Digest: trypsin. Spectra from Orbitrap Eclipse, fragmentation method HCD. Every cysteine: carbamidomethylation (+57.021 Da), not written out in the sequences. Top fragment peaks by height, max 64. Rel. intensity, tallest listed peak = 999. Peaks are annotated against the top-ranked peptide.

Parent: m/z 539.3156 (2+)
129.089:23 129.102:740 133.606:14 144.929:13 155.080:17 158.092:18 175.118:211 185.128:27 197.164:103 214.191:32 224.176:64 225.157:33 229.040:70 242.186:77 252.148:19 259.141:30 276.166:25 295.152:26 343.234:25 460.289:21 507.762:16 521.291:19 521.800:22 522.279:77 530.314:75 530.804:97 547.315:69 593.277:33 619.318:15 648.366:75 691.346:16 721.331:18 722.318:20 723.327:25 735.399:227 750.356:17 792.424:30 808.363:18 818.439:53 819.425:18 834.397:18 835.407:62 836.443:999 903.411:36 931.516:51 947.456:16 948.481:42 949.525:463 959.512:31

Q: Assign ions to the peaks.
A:
- 175.118: y1
- 276.166: y2
- 460.289: y4
- 547.315: y5
- 648.366: y6
- 735.399: y7
- 836.443: y8
- 949.525: y9
- 242.186: b2
- 343.234: b3
- 158.092: y1-NH3
- 259.141: y2-NH3
- 818.439: y8-H2O
- 819.425: y8-NH3
- 931.516: y9-H2O
- 224.176: b2-H2O
- 225.157: b2-NH3
- 214.191: a2
- 530.314: prec-H2O^2+
- 530.804: prec-NH3^2+
- 185.128: int AI

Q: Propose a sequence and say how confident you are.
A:
1. KLTSTSAITR - confident